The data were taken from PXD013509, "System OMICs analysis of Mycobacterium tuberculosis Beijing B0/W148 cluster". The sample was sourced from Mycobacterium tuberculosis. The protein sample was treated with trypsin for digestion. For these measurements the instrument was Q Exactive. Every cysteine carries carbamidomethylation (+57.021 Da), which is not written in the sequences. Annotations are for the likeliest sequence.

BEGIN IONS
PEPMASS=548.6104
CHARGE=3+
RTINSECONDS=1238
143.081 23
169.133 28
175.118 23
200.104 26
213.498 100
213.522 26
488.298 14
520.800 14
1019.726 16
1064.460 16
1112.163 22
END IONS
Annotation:
143.08: b(2)
200.10: b(3)
488.30: y(4)
1064.46: y(9)
Proposed sequence: AAGAPVICETADQGRK (confidence 90%)
Chemical formula: C67H114N22O24S
Mass error: -0.2 ppm
Intensity explained: 26%
Protein match: Probable endonuclease 4 (end, P9WQ13)
Position in protein: 225-240
Residues the ladder does not order: A4-I7, C8-D12, Q13-K16